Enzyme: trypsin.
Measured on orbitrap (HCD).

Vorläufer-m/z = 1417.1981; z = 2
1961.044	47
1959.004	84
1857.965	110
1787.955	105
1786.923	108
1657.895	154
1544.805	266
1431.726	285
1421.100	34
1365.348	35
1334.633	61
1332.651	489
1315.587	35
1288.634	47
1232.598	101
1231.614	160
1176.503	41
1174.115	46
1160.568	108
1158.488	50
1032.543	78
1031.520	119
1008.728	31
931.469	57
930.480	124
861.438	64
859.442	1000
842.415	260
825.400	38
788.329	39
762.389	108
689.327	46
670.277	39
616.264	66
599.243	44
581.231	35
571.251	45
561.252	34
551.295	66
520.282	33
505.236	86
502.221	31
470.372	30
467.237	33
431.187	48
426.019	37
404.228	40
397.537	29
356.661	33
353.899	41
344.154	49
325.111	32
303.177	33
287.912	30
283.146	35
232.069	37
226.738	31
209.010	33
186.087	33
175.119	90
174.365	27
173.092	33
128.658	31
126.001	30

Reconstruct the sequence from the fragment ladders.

For the precursor at m/z 1417.1981 in charge state 2+, the neutral mass is 2832.382 Da.

The y series is read from the C-terminus and starts from water plus a proton (19.018):
y1 175.119: +156.101 = R
y2 303.177: +128.058 = Q
y3 404.228: +101.051 = T
y4 551.295: +147.067 = F
y6 762.389: +211.094 = tentatively N + P, order unknown
y7 859.442: +97.053 = P
y8 930.480: +71.038 = A
y9 1031.520: +101.040 = T
y10 1160.568: +129.048 = E
y11 1231.614: +71.046 = A
y12 1332.651: +101.037 = T
y13 1431.726: +99.075 = V
y14 1544.805: +113.079 = L/I
y15 1657.895: +113.090 = L/I
y16 1786.923: +129.028 = E
y17 1857.965: +71.042 = A
y18 1959.004: +101.039 = T
MH+ - last y ion: 874.38 = an open gap

b series, reading in from the N-terminus, initial value a proton (1.007):
b2 173.092: +172.085 = tentatively A + T, order unknown
b4 344.154: +171.062 = tentatively G + N, order unknown
b5 431.187: +87.033 = S
b7 616.264: +185.077 = tentatively A + N, or G + Q, order unknown
b(n) 1176.503: +560.239 = an open gap

The complement of y 1959.004 lies 259.13 from b 616.264: tentatively C + R, or K + M, order unknown

These steps get as far as (172.085 Da)(171.062 Da)S(185.077 Da)(259.13 Da)TAELLVTAETAP(211.094 Da)FTQR, leaving the gaps open. Mass does not tell L from I, so L stands for either.

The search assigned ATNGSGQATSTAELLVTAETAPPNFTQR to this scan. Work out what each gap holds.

The gap of 172.085 is AT, calculated 172.085.
The gap of 171.062 is NG, calculated 171.064.
The gap of 185.077 is GQ, calculated 185.080.
The gap of 259.13 is ATS, calculated 259.117.
The gap of 211.094 is PN, calculated 211.096.
The whole peptide comes to 2832.389 Da, against 2832.382 measured.

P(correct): 99%
Assignments: y7 = 859.44, y12 = 1332.65, y13 = 1431.73, y14 = 1544.81, y7-NH3 = 842.42, y11 = 1231.61, y15 = 1657.90, y8 = 930.48, y9 = 1031.52, y17 = 1857.97, y16 = 1786.92, y6 = 762.39, y10 = 1160.57, y1 = 175.12, y18 = 1959.00, b7 = 616.26, y4 = 551.30, b13-H2O = 1158.49, b4 = 344.15, b5 = 431.19, b7-NH3 = 599.24, b13 = 1176.50, y3 = 404.23, b8-NH3 = 670.28, int GQ = 186.09, b2 = 173.09, y2 = 303.18